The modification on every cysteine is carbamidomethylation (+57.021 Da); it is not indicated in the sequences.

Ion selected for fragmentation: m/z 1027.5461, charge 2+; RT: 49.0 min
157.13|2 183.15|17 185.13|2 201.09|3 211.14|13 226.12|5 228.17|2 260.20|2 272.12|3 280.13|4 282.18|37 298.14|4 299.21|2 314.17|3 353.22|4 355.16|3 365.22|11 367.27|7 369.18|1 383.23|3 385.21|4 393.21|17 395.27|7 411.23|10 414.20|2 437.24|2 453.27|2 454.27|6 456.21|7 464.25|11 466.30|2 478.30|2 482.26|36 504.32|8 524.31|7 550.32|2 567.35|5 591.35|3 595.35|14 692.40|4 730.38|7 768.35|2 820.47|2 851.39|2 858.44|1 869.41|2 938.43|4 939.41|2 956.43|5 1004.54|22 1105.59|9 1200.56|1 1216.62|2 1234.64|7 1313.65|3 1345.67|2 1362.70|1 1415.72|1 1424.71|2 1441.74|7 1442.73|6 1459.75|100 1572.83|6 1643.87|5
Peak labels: 1459.75 y13+, 282.18 int API, 482.26 b5+, 1004.54 y9+, 183.15 int PI-CO, 393.21 b4-H2O+, 595.35 b6+, 211.14 int PI, 464.25 b5-H2O+, 411.23 b4+, 1105.59 y10+, 504.32 y4+, 395.27 int PIAI, 730.38 y13++, 1441.74 y13-H2O+, 1234.64 b12+, 456.21 int PQET, 454.27 a5+, 1442.73 y13-NH3+, 1572.83 y14+, 226.12 int PQ, 567.35 a6+, 1643.87 y15+, 280.13 b3-H2O+, 353.22 int APIA, 298.14 b3+, 692.40 b7+, 383.23 a4+, 591.35 y5+, 355.16 int PQE, 201.09 b2+, 157.13 int IA-CO, 185.13 int IA, 1345.67 b13-NH3+, 260.20 y2+, 1216.62 b12-H2O+, 414.20 int TPSQ, 1362.70 b13+
Rank 1: EAPIAIPQETPSQTSPFLK (secure, 99%)
PTMs: none
Formula: C93H148N22O30
Calculated monoisotopic mass: 2053.0732 Da
Error: +2.2 ppm
Cleavages seen: 13 of 18
From protein: Uncharacterized protein (FUG_LOCUS220943, A0A2H3FG44)
Position in protein: 66-84
Protein's organism: Gibberella zeae

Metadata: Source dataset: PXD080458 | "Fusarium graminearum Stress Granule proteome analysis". The specimen is from Fusarium graminearum. Experimental condition: extract: stress granule-enriched fraction. The proteins underwent trypsin digestion. The data come from Q Exactive.